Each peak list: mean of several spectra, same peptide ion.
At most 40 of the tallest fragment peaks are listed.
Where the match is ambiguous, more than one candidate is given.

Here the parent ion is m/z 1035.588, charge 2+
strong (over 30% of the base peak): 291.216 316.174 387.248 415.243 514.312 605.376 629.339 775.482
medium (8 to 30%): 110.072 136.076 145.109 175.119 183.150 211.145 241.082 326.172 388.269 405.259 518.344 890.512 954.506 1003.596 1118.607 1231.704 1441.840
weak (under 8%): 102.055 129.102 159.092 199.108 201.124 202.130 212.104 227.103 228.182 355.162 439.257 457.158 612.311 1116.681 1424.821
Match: (itraq4)-GNVVDPLDIIDGISLNK(itraq4), probability 99%
Residues the ladder does not order: P6-L7, G12-I13
Assignments:
145.109  cleaved tag
183.150  internal PL-CO
201.124  internal IS
202.130  b1
211.145  internal PL
291.216  y1
316.174  b2
326.172  internal DPL
387.248  a3
405.259  y2
415.243  b3
439.257  internal PLDI
514.312  b4
518.344  y3
605.376  y4
612.311  b5-NH3
629.339  b5
775.482  y6
890.512  y7
954.506  b8
1003.596  y8
1116.681  y9
1231.704  y10
1424.821  y12-NH3
1441.840  y12

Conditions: The sample was sourced from Plasmodium falciparum. MS/MS fragmentation: HCD.